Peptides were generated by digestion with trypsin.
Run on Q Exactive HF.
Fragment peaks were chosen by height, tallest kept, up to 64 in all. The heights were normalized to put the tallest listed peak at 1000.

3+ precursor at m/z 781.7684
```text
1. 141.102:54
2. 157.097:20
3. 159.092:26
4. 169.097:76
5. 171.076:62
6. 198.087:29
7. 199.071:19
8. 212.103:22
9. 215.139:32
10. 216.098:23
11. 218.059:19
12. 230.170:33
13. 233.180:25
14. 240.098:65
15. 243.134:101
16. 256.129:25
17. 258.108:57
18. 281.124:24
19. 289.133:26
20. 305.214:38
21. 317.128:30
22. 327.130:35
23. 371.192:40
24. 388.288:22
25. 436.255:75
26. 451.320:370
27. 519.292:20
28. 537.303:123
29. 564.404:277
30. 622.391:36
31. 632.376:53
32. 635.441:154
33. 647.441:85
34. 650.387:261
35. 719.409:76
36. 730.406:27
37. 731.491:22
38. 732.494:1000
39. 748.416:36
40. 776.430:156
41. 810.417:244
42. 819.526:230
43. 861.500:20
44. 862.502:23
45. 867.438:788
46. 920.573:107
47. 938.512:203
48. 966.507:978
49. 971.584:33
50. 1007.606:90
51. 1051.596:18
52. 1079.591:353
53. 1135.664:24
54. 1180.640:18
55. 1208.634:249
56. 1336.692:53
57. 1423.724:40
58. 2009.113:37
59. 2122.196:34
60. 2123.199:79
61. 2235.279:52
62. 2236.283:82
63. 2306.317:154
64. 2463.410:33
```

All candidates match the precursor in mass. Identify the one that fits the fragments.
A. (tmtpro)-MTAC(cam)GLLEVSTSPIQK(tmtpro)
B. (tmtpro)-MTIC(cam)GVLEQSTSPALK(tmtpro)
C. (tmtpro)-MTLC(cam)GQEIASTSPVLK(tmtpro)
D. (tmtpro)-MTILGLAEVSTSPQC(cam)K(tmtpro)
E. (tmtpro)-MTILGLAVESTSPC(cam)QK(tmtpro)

Option B: (tmtpro)-MTIC(cam)GVLEQSTSPALK(tmtpro).

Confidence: 99%
Peak annotations:
  141.102 int PA-CO
  157.097 int GV
  169.097 int PA
  198.087 int QS-H2O
  215.139 int TI
  216.098 int QS
  218.059 int C(cam)G
  240.098 int EQ-H2O
  243.134 int LE
  256.129 int SPA
  258.108 int EQ
  305.214 cleaved tag
  317.128 int C(cam)GV
  371.192 int LEQ
  436.255 b1
  451.320 y1
  519.292 b2-H2O
  537.303 b2
  564.404 y2
  622.391 a3
  632.376 b3-H2O
  635.441 y3
  650.387 b3
  732.494 y4
  810.417 b4
  819.526 y5
  867.438 b5
  920.573 y6
  938.512 a6
  966.507 b6
  1007.606 y7
  1051.596 a7
  1079.591 b7
  1135.664 y8
  1180.640 a8
  1208.634 b8
  1336.692 b9
  1423.724 b10